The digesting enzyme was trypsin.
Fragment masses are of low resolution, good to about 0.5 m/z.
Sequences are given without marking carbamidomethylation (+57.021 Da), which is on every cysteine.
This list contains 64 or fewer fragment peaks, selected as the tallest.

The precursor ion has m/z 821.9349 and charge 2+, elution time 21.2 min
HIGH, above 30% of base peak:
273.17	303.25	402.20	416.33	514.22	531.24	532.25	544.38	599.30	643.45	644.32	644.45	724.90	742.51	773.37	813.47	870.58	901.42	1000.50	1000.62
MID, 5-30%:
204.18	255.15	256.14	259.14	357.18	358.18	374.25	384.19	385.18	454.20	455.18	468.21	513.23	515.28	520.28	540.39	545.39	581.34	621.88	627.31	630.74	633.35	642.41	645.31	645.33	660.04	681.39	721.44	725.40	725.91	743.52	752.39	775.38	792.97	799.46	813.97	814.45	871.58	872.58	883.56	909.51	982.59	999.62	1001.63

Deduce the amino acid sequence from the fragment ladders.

The precursor is at m/z 821.9349, its charge is 2+, and its neutral mass is 1641.855 Da.

y ladder from the C-terminus, baseline water + proton = 19.018:
y2 204.18: +185.16 = possibly A + N, or G + K/Q (order not shown)
y3 303.25: +99.07 = V
y4 416.33: +113.08 = L/I
y5 544.38: +128.05 = K/Q
y6 643.45: +99.07 = V
y7 742.51: +99.06 = V
y8 870.58: +128.07 = K/Q
y9 999.62: +129.04 = E
The whole peptide (MH+) lies 643.24 above the last y ion, matching a gap that this step does not resolve

b-ion series, N-terminus onward, starting at 1.007 (a proton):
b? 273.17: +272.16 = a gap that this step does not resolve
b? 402.20: +129.03 = E
b? 531.24: +129.04 = E
b? 644.32: +113.08 = L/I
b? 773.37: +129.05 = E
b? 901.42: +128.05 = K/Q
b? 1000.62: +99.20 = V

Putting the steps together: <gap 272.16>EELE(K/Q)VV(K/Q)LV<gap 185.16>. This is not a full sequence. Any L could be I.

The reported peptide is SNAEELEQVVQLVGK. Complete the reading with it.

Gap 272.16 -> SNA (272.112)
Gap 185.16 -> GK (185.116)
Whole peptide: calculated 1641.857 Da, measured 1641.855.

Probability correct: 99%
Peak assignments: y2 204.18 | y3 303.25 | y4 416.33 | y5 544.38 | y6 643.45 | y7 742.51 | y8 870.58 | y9 999.62 | y13 2+ 721.44 | b3 273.17 | b4 402.20 | b5 531.24 | b6 644.32 | b7 773.37 | b8 901.42 | b9 1000.62 | b3-H2O 255.15 | b4-H2O 384.19 | b4-NH3 385.18 | b5-H2O 513.23 | b5-NH3 514.22 | b6-NH3 627.31 | a4 374.25 | y9-NH3 or b9-H2O 982.59 | b5-NH3 M+1 515.28 | y5 M+1 545.39 | y7 M+1 743.52 | y8 M+1 871.58 | b9 M+1 1001.63